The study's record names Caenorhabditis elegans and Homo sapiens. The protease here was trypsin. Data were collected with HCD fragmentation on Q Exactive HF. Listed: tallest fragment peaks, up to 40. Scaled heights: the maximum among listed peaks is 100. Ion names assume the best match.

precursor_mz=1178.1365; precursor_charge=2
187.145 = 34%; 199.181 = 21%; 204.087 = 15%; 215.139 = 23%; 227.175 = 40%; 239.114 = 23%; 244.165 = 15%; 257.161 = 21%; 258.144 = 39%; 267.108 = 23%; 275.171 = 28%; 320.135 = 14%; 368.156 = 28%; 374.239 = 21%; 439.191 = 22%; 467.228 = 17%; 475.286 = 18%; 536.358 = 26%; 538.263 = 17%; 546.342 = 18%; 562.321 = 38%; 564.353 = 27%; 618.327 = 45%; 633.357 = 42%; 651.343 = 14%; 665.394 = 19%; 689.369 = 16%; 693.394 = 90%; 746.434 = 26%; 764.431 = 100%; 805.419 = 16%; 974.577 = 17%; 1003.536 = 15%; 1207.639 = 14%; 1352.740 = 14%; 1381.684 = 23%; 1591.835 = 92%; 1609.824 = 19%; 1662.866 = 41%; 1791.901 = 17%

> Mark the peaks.
y2 +QK (275.171), y3 +V (374.239), y4 +T (475.286), y5 +S (562.321), y6 +A (633.357), y7 +I (746.434), y10 +GAE (1003.536), y12 +GF (1207.639), y14 +SS (1381.684), y16 +PI (1591.835), y17 +A (1662.866), y18 +E (1791.901), b2 +LI (227.175), b5 +VTH (564.353), b6 +E (693.394), b7 +A (764.431), b9 +PI (974.577), b13 (1352.740), b16 +GAE (1609.824), b16 2+ (805.419), y2-H2O (257.161), y2-NH3 (258.144), b5-H2O (546.342), a2 (199.181), a5 (536.358), a6 (665.394), int(TH) (239.114), int(HE) (267.108), int(THE) (368.156), int(THEA) (439.191), int(VTHE) (467.228)

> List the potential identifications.
LIVTHEAPISSGFGAEIASTVQK
Confidence: 99%

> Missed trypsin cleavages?
Zero.

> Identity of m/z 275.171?
The peak at m/z 275.171 comes from y2, that is, the last 2 residues (QK), charge 1+.

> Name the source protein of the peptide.
2-oxoisovalerate dehydrogenase subunit beta, mitochondrial (bckd-1b, Q93619, Caenorhabditis elegans), residues 299 to 321.

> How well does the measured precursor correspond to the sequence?
Referenced to the computed m/z of 1178.1314, the error is +4.4 ppm.